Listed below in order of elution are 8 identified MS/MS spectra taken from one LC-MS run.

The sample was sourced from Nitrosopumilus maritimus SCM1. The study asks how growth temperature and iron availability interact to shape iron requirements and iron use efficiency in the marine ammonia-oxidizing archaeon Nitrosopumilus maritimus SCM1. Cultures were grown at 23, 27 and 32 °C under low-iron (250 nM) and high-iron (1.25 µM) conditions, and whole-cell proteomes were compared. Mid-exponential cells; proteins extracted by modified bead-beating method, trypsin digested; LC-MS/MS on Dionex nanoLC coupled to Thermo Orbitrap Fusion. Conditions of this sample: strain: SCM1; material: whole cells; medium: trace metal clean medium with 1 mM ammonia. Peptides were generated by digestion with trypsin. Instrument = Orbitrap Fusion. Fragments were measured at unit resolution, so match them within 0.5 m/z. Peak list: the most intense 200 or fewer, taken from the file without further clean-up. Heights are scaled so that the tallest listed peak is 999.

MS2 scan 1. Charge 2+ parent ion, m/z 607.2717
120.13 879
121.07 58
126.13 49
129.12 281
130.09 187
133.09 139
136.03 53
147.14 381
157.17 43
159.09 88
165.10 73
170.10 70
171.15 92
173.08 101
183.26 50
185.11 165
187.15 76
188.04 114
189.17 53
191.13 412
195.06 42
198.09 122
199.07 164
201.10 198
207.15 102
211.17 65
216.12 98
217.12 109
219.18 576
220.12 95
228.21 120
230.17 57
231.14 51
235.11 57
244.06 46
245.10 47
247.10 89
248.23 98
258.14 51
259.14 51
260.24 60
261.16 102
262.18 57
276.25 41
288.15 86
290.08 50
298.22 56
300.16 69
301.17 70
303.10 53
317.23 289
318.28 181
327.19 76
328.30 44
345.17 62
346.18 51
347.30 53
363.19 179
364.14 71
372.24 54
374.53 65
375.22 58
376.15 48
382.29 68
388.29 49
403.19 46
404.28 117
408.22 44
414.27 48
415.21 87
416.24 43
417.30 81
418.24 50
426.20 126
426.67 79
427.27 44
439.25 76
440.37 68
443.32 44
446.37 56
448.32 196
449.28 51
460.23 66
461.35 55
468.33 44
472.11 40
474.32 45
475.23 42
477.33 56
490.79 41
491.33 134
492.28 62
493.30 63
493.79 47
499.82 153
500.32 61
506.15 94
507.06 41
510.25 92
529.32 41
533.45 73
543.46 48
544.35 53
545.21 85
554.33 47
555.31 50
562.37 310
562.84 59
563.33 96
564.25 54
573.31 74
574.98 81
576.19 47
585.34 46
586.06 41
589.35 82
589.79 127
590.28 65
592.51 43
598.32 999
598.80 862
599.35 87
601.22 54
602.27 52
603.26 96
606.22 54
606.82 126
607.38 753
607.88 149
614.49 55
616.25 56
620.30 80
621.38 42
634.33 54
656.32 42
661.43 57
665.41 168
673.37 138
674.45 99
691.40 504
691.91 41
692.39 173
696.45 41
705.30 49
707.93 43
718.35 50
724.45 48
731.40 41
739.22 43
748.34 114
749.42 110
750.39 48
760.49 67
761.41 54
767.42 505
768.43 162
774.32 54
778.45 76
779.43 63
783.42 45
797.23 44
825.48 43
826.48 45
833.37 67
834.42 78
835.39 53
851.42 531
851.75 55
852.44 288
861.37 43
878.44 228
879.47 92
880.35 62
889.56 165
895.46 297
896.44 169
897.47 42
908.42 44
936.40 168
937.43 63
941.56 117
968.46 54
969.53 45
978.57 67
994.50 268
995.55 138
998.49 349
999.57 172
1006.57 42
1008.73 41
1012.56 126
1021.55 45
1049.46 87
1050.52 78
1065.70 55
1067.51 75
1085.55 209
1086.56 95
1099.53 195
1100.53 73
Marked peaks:
147.14,y1
260.24,y2
317.23,y3
448.32,y4
562.37,y5
691.40,y6
851.42,y7
426.20,y7^2
998.49,y8
499.82,y8^2
1085.55,y9
216.12,b2
363.19,b3
129.12,y1-18
673.37,y6-18
833.37,y7-18
834.42,y7-17
198.09,b2-18
199.07,b2-17
345.17,b3-18
506.15,b4-17
748.34,b6-18
936.40,b8-18
1049.46,b9-18
598.32,prec-18^2
120.13,immonium F
449.28,y4 iso1
507.06,b4-17 iso1
835.39,y7-17 iso1
999.57,y8 iso1
1086.56,y9 iso1
Top candidate: QSFC[Carbamidomethyl]ENMGLK
Posterior probability: 0.99

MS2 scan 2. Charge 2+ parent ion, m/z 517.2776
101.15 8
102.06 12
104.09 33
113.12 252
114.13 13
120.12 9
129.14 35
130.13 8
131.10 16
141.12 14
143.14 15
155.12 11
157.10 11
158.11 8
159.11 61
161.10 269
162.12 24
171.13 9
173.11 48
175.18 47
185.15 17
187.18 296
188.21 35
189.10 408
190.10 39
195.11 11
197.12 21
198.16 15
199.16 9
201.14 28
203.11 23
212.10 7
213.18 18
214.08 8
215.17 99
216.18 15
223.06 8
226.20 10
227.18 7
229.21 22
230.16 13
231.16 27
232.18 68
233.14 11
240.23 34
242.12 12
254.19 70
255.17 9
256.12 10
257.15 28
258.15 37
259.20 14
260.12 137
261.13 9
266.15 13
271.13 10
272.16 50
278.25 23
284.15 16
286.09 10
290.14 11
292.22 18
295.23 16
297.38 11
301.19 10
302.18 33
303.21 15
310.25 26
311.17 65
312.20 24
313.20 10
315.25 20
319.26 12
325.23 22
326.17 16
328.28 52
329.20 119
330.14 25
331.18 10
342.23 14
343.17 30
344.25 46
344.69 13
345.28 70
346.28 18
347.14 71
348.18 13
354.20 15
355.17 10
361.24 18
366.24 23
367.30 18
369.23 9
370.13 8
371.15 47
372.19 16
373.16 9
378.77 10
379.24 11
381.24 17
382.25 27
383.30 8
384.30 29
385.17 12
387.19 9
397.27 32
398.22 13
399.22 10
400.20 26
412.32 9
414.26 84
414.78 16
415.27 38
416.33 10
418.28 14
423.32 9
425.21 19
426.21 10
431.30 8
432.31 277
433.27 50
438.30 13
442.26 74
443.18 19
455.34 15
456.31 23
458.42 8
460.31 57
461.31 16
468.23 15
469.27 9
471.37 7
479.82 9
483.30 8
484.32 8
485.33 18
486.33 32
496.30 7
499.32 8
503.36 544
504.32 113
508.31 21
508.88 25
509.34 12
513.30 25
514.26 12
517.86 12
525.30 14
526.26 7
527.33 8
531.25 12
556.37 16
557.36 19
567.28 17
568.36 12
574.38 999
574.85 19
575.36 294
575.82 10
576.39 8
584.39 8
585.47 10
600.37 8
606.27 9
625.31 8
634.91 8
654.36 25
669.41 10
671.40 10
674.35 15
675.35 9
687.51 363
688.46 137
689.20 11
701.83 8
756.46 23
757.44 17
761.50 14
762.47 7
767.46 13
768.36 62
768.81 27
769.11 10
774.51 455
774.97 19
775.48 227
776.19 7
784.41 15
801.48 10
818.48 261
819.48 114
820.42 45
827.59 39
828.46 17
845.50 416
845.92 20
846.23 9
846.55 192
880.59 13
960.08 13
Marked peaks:
175.18,y1
345.28,y3
432.31,y4
503.36,y5
574.38,y6
687.51,y7
344.25,y7^2
774.51,y8
845.50,y9
189.10,b2
260.12,b3
347.14,b4
460.31,b5
215.17,y2-17
328.28,y3-17
486.33,y5-17
756.46,y8-18
827.59,y9-18
329.20,b4-18
442.26,b5-18
513.30,b6-18
161.10,a2
414.26,y4-18 or y9-18^2
104.09,immonium M
433.27,y4 iso1
443.18,b5-18 iso1
461.31,b5 iso1
504.32,y5 iso1
688.46,y7 iso1
828.46,y9-18 iso1
Top candidate: GMASLAASIGR
Posterior probability: 0.99

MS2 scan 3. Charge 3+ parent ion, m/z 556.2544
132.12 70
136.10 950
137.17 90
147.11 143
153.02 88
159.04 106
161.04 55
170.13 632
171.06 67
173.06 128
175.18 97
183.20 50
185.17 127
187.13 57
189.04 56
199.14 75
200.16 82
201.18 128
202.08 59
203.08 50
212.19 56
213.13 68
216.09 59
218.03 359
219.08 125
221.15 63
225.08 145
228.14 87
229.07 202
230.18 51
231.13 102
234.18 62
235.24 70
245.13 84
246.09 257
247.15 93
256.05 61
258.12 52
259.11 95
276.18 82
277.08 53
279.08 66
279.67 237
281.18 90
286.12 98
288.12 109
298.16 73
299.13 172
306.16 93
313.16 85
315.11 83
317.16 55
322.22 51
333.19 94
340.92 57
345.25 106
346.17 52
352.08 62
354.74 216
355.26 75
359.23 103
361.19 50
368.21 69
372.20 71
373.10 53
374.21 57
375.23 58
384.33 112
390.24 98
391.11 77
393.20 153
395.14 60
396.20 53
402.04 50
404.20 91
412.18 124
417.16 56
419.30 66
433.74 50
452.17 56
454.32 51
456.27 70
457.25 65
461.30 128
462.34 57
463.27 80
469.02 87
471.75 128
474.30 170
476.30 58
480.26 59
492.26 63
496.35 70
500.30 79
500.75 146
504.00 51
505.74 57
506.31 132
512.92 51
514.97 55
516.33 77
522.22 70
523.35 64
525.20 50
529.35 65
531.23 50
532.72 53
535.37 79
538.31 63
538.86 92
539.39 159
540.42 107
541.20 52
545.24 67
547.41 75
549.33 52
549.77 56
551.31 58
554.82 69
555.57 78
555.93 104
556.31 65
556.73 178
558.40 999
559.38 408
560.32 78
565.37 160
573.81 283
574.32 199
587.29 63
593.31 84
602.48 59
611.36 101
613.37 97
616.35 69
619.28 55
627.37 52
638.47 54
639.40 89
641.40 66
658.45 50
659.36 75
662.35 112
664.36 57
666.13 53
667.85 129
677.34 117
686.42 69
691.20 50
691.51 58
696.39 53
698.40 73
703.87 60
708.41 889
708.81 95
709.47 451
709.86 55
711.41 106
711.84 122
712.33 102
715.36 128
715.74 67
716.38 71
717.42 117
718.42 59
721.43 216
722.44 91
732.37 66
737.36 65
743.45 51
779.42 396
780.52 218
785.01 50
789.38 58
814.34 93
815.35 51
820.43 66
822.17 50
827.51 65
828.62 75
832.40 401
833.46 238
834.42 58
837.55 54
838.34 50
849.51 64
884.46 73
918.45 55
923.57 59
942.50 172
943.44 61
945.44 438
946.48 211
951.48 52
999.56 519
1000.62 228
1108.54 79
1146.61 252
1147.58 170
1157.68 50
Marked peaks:
175.18,y1
288.12,y2
345.25,y3
474.30,y4
611.36,y5
708.41,y6
779.42,y7
942.50,y8
999.56,y9
500.75,y9^2
1146.61,y10
573.81,y10^2
639.40,y11^2
667.85,y12^2
711.41,y13^2
246.09,b2
333.19,b3
593.31,y5-18
228.14,b2-18
229.07,b2-17
218.03,a2
315.11,b3-18 or y8^3
390.24,b4 or y7^2
136.10,immonium Y
780.52,y7 iso1
943.44,y8 iso1
1000.62,y9 iso1
1147.58,y10 iso1
Top candidate: NMSGMFGYAPHEGIR
Posterior probability: 0.99

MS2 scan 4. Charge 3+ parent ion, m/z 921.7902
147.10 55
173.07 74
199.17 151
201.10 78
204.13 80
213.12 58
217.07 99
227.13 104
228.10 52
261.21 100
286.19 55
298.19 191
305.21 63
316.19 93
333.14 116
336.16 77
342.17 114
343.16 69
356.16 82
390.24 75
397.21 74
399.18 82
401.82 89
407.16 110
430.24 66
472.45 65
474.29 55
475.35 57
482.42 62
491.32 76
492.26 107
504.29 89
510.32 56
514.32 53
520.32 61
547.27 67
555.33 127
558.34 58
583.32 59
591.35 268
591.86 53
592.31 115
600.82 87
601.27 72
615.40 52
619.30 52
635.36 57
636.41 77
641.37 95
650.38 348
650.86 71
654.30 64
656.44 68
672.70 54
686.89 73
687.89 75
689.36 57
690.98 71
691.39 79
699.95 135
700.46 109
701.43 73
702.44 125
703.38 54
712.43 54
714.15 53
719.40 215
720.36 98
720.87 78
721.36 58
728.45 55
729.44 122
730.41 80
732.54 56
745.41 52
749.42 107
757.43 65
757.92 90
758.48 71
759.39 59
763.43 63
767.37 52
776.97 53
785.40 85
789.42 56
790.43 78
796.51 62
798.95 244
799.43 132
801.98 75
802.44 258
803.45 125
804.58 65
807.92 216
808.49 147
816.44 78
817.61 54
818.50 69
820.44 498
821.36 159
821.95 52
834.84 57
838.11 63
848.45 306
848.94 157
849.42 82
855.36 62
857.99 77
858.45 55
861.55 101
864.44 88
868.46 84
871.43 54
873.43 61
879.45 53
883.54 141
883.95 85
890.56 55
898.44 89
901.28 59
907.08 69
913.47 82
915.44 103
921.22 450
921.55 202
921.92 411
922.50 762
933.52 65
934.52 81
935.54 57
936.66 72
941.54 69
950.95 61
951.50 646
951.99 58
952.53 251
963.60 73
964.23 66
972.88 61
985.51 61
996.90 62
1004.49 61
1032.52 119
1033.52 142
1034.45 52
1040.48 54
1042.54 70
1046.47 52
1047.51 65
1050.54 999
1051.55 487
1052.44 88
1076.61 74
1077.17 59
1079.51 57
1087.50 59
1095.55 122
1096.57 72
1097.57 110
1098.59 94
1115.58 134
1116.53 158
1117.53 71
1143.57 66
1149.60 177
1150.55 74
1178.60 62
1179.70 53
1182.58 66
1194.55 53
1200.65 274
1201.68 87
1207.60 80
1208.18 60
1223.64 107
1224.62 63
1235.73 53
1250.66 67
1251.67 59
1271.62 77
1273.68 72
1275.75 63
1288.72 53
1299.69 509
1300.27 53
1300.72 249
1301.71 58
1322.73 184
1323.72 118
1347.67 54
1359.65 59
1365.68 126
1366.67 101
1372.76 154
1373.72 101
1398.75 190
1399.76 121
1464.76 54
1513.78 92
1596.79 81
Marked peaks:
147.10,y1
204.13,y2
261.21,y3
390.24,y4
504.29,y5
591.35,y6
719.40,y7
820.44,y8
951.50,y9
1050.54,y10
1149.60,y11
1250.66,y12
1365.68,y13
1464.76,y14
861.55,y17^2
217.07,b2
474.29,b5
729.44,b7
913.47,b9
1042.54,b10
1143.57,b11
1200.65,b12
600.82,b12^2
1299.69,b13
650.38,b13^2
1398.75,b14
699.95,b14^2
1513.78,b15
807.92,b16^2
1032.52,y10-18
1033.52,y10-17
199.17,b2-18
286.19,b3-18
555.33,b6-18
712.43,b7-17
1182.58,b12-18
641.37,b13-18^2
798.95,b16-18^2
848.45,b17-18^2
1115.58,a11
720.36,y7 iso1
821.36,y8 iso1
1034.45,y10-17 iso1
1051.55,y10 iso1
1150.55,y11 iso1
1201.68,b12 iso1
1251.67,y12 iso1
1366.67,y13 iso1
1399.76,b14 iso1
Top candidate: DTSIGVRPSETGVVDTVVMTQSNEGGK
Posterior probability: 0.99

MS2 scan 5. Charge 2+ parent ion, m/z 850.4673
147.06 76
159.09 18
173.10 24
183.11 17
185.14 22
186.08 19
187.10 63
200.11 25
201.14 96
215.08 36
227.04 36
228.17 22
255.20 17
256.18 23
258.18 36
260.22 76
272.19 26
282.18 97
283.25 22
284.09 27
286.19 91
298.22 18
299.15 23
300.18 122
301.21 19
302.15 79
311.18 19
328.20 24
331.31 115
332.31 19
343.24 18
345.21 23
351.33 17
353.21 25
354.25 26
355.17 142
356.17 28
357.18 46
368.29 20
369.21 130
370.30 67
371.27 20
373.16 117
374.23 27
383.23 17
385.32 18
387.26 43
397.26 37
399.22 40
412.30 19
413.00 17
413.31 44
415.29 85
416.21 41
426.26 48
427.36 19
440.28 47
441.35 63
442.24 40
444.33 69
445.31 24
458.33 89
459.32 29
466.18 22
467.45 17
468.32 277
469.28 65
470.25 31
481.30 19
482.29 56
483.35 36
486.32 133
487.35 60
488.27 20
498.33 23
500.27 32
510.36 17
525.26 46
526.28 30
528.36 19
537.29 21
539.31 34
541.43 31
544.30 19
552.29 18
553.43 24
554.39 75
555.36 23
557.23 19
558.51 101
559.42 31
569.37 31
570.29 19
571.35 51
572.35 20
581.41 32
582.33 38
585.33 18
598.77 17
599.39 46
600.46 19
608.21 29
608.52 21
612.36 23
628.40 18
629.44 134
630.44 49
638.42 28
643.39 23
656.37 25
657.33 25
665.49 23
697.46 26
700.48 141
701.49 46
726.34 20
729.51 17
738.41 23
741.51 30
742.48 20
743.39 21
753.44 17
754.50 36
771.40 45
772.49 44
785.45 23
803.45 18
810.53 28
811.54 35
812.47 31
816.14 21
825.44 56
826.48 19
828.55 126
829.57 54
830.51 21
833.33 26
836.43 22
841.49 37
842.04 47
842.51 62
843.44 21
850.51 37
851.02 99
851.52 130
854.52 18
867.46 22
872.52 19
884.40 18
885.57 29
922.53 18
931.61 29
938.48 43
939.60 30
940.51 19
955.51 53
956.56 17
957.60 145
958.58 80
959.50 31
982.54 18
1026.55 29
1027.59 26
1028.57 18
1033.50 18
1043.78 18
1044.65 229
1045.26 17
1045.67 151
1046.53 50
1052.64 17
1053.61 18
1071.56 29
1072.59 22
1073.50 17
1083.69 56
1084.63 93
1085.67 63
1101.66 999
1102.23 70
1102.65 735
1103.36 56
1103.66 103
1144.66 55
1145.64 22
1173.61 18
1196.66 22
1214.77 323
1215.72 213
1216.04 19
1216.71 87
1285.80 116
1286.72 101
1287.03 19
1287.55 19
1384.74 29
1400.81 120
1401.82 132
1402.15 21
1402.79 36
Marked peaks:
260.22,y2
331.31,y3
444.33,y4
558.51,y5
629.44,y6
700.48,y7
828.55,y8
957.60,y9
1044.65,y10
1101.66,y11
1214.77,y12
1285.80,y13
1400.81,y14
201.14,b2
300.18,b3
415.29,b4
486.32,b5
599.39,b6
656.37,b7
743.39,b8
1071.56,b11
541.43,y5-17
811.54,y8-17
1083.69,y11-18
1084.63,y11-17
282.18,b3-18
397.26,b4-18
468.32,b5-18
581.41,b6-18
638.42,b7-18
173.10,a2
272.19,a3
387.26,a4
458.33,a5
445.31,y4 iso1
469.28,b5-18 iso1
559.42,y5 iso1
600.46,b6 iso1
630.44,y6 iso1
701.49,y7 iso1
829.57,y8 iso1
958.58,y9 iso1
1072.59,b11 iso1
1085.67,y11-17 iso1
1215.72,y12 iso1
1286.72,y13 iso1
1401.82,y14 iso1
Top candidate: LSVDALGSEQAANLAIK
Posterior probability: 0.99

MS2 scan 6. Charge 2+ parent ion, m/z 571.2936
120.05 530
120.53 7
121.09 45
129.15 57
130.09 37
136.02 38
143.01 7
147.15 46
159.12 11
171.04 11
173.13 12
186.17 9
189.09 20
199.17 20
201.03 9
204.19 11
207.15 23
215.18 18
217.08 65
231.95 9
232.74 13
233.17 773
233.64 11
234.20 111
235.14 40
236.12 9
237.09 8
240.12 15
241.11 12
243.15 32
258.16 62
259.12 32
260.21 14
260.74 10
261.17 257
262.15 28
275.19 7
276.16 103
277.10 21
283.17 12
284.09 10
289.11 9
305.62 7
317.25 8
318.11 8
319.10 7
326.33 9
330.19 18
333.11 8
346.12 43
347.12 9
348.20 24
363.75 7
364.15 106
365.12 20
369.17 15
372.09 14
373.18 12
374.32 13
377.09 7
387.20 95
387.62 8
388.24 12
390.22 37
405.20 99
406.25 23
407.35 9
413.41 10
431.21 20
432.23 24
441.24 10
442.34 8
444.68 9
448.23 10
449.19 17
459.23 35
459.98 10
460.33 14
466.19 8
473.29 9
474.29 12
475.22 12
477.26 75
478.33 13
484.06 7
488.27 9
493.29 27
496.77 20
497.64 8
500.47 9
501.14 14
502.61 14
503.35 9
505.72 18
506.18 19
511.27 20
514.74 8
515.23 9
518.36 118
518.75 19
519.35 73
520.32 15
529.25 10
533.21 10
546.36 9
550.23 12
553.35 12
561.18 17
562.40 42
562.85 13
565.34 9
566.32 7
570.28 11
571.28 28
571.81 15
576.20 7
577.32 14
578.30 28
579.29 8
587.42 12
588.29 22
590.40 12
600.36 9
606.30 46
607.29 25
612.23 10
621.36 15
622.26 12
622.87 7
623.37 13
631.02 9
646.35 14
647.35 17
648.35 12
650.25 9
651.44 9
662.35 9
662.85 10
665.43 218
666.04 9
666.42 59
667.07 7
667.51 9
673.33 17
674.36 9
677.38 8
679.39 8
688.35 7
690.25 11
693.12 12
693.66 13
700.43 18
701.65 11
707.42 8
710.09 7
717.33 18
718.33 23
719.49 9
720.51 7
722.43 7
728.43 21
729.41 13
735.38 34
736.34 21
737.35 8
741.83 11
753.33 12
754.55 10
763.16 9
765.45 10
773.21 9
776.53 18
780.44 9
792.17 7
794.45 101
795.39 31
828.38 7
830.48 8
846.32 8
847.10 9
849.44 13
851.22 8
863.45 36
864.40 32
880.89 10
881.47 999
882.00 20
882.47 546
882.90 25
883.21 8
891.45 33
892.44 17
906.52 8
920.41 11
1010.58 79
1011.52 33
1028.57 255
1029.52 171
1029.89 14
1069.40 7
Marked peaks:
147.15,y1
276.16,y2
405.20,y3
518.36,y4
665.43,y5
794.45,y6
881.47,y7
1028.57,y8
261.17,b2
348.20,b3
477.26,b4
129.15,y1-18
258.16,y2-18
387.20,y3-18
863.45,y7-18
1010.58,y8-18
243.15,b2-18
459.23,b4-18
606.30,b5-18
233.17,a2
562.40,prec-18^2
120.05,immonium F
406.25,y3 iso1
478.33,b4 iso1
795.39,y6 iso1
1029.52,y8 iso1
Top candidate: LFSEFLEEK
Posterior probability: 0.99

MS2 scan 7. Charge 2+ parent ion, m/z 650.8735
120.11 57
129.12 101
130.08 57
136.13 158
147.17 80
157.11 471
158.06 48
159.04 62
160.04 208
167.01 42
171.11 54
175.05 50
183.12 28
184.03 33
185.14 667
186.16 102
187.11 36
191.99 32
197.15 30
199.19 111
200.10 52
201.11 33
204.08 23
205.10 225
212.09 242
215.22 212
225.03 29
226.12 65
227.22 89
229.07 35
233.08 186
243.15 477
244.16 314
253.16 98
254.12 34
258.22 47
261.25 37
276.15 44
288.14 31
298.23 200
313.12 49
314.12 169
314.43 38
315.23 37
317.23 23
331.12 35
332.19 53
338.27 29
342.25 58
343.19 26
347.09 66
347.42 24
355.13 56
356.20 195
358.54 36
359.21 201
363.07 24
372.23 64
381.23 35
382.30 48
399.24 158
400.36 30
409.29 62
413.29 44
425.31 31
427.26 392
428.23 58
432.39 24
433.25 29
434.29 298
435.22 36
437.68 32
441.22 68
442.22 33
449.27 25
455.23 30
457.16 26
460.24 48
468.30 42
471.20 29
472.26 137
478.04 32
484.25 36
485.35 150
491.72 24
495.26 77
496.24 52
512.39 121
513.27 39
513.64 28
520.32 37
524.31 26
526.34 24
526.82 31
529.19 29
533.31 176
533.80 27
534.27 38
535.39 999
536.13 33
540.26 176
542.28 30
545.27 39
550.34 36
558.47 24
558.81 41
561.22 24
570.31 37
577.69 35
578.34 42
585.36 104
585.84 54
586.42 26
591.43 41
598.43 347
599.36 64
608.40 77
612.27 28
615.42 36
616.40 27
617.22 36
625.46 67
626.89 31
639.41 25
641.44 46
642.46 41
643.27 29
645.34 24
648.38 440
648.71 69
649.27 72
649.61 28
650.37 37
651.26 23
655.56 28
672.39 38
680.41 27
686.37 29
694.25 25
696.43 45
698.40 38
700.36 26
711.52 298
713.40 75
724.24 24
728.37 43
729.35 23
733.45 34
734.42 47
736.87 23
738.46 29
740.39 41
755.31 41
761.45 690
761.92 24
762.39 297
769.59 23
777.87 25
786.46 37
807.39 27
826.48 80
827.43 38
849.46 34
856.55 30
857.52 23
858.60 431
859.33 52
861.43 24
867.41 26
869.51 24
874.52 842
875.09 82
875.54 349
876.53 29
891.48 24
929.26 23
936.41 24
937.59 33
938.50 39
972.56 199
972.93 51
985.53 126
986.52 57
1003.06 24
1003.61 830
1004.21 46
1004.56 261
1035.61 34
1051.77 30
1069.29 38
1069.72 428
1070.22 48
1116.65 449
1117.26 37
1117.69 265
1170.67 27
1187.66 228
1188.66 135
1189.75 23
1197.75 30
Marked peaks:
147.17,y1
276.15,y2
434.29,y4
533.31,y5
648.38,y6
761.45,y7
874.52,y8
1003.61,y9
1116.65,y10
1187.66,y11
185.14,b2
298.23,b3
427.26,b4
540.26,b5
129.12,y1-18
258.22,y2-18
856.55,y8-18
985.53,y9-18
585.36,y11-18^2
409.29,b4-18
157.11,a2
399.24,a4
512.39,a5
428.23,b4 iso1
435.22,y4 iso1
1188.66,y11 iso1
Top candidate: LALELIDVSAEK
Posterior probability: 0.99

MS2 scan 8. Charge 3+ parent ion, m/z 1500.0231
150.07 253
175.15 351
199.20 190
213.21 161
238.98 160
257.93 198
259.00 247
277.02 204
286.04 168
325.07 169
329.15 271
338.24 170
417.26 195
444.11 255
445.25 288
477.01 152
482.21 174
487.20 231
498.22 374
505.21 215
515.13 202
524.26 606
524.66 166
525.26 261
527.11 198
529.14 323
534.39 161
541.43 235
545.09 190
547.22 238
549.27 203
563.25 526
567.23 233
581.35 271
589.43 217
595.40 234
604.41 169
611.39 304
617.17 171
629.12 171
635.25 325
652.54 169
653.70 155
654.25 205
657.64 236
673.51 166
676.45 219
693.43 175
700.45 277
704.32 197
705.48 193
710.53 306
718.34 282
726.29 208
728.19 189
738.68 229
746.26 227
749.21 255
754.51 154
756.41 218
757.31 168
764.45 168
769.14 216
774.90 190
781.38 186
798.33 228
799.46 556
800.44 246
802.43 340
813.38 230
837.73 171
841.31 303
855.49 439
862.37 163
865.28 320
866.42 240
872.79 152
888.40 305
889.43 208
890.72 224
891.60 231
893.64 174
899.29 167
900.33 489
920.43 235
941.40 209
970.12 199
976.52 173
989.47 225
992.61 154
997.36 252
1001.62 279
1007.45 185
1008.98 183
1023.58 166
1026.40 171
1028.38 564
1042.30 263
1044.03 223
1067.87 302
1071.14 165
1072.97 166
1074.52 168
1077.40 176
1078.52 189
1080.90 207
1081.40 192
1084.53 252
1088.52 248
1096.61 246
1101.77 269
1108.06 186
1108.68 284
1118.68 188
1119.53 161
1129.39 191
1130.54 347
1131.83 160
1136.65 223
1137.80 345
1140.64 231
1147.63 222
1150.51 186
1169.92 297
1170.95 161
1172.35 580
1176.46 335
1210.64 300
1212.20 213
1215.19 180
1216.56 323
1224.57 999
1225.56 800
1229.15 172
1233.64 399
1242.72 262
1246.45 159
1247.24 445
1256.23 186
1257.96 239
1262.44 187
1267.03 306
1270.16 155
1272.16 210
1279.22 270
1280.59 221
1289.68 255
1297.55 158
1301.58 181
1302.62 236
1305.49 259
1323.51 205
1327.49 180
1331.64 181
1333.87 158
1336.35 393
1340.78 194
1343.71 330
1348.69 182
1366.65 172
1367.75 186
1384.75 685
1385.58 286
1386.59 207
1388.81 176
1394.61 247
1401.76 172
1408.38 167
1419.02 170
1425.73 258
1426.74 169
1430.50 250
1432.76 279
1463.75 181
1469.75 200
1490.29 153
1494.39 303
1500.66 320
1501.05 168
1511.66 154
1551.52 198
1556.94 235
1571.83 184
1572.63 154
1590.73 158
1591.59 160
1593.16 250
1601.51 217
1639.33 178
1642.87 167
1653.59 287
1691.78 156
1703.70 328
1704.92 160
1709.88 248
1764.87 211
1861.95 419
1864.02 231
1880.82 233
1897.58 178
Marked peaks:
175.15,y1
338.24,y2
524.26,y3
799.46,y5
900.33,y6
1028.38,y7
1224.57,y9
1384.75,y10
1861.95,y14
444.11,b4
1703.70,b17
1176.46,b22^2
1247.24,b24^2
1494.39,prec-18^3
800.44,y5 iso1
1225.56,y9 iso1
1385.58,y10 iso1
Top candidate: GEEQVPLGIHGTTVAVDWDSC[Carbamidomethyl]VAAGSC[Carbamidomethyl]MSVC[Carbamidomethyl]PVQTFQWYR
Posterior probability: 0.90